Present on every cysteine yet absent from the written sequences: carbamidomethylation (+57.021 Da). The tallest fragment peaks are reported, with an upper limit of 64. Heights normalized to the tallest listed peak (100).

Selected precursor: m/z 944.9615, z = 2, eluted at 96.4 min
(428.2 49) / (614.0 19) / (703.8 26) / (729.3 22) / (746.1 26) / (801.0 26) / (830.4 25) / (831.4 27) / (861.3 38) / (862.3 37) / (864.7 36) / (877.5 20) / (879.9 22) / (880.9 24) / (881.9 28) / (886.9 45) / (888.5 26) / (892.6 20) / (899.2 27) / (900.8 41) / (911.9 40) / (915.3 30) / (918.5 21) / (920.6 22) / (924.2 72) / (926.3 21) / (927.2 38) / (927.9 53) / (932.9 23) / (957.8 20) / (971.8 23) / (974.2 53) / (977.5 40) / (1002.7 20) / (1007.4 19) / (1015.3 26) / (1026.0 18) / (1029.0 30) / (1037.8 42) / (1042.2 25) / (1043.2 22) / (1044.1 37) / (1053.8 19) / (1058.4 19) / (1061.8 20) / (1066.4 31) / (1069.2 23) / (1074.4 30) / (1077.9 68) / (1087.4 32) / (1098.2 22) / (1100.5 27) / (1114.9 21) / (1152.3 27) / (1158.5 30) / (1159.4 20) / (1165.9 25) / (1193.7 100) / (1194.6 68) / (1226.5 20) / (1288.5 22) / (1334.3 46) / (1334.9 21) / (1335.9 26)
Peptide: DLMELQALIDSHFEAR with an M+1 precursor - 25%
Identified fragments:
- y6, 746.1
- y7, 861.3
- y8, 974.2
- y9, 1087.4
- y10, 1158.5
- y14++, 830.4
- y15++, 886.9
- y6-NH3, 729.3
- y10 iso1, 1159.4

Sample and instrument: Protease: trypsin. The technique used to fragment the peptides was CID. Expect fragment mass errors of up to 0.5 m/z.